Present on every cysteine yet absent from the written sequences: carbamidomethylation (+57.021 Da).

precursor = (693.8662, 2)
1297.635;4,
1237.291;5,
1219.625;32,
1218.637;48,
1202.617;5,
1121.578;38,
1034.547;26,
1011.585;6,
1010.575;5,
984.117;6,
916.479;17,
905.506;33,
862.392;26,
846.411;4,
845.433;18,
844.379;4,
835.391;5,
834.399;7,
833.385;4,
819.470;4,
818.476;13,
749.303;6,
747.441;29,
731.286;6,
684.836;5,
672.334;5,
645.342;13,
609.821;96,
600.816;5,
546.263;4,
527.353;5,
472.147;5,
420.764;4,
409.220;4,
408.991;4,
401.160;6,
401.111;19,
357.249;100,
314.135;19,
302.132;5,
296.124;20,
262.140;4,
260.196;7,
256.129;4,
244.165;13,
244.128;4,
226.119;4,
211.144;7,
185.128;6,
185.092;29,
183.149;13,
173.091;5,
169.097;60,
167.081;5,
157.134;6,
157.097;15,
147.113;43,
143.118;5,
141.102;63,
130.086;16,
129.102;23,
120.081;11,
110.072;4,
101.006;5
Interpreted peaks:
mz,ion
357.249,y3
609.821,y12^2
141.102,a2
169.097,b2
1218.637,y12
147.113,y1
1121.578,y11
905.506,y9
185.092,int. PS
747.441,y7
1034.547,y10
129.102,y1-18
296.124,int. PSE-18
314.135,int. PSE
130.086,y1-17
157.097,int. PS-28
818.476,y8
183.149,int. IP-28
645.342,y13^2
211.144,int. IP
260.196,y2
600.816,y12-18^2
527.353,y5
167.081,int. PS-18
256.129,int. APS
ID: PAPSESAGYGIPLK
Confidence: 0.99
Mods: none | Chemical formula: C63H99N15O20 | Precursor error: -0.9 ppm | Intensity explained: 72% | Order not shown by the fragments: G8-Y9, G10-I11

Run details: The sample is from Homo sapiens. Sample conditions: method: Q Exactive, LC-MS/MS. Digested with trypsin. Tandem mass spectra were obtained by HCD.